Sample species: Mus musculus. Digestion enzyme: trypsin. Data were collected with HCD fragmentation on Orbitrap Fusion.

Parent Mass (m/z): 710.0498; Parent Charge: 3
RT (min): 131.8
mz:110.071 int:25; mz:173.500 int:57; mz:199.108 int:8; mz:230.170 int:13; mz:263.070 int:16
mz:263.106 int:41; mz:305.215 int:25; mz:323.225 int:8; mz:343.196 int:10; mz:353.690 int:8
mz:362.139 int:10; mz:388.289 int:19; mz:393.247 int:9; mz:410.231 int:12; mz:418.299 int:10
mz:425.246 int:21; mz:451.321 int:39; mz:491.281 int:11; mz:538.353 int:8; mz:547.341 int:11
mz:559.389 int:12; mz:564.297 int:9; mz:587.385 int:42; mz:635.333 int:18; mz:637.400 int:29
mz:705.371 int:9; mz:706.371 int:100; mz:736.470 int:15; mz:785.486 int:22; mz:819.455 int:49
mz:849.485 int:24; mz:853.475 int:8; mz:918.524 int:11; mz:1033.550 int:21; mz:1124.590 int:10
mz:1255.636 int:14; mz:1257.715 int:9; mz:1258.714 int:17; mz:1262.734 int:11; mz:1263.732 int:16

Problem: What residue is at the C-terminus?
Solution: Lysine, written K.

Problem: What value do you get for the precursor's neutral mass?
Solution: Applying (m/z − 1.00728) × 3 yields 2127.128 Da.

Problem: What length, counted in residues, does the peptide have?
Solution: It contains 14 residues.

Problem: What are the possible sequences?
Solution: (tmtpro)-EGPPPAVDGMHVWK(tmtpro)
Conf.: good, 90%

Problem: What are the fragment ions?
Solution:
451.32 → y1
637.40 → y2
305.22 → whole tag
110.07 → immonium H
736.47 → y3
1255.64 → b10
491.28 → b2
1124.59 → b9
853.48 → b6

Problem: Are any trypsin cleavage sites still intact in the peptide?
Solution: It has none.

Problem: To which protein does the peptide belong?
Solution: Prenylcysteine oxidase 1 (Pcyox1, Q9CQF9), residues 393 to 406.